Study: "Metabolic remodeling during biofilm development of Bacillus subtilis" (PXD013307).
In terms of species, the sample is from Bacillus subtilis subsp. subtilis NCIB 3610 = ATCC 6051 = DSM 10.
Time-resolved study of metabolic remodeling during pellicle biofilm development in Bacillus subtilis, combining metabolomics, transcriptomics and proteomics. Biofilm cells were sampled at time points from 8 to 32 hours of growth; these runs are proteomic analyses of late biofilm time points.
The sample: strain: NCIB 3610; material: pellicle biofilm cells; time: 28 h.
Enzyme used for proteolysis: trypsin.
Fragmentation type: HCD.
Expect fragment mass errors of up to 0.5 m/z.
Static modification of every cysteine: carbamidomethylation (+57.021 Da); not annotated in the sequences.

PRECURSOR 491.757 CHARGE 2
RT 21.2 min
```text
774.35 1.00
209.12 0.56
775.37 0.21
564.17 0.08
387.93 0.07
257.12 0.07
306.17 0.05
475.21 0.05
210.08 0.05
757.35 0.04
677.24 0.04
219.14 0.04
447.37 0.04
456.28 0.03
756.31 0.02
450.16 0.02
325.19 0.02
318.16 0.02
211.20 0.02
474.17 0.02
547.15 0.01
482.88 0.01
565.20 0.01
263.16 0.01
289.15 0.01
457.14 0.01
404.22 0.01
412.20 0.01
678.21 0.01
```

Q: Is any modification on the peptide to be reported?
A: No, there is none to report.

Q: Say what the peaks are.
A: y(4) = 450.16; y(5) = 564.17; y(6) = 677.24; y(7) = 774.35; y(7)²⁺ = 387.93; y(8)²⁺ = 456.28; b(2) = 209.12; b(3) = 306.17; y(7)-H2O = 756.31; y(7)-NH3 = 757.35; y(5) isotope = 565.20; y(6) isotope = 678.21; y(7) isotope = 775.37

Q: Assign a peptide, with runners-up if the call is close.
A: AHPINSSTR
Reliability: 99%
Other candidates: nothing close

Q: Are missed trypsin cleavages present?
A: It has none.

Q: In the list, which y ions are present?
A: y4, y5, y6, y7 and y8.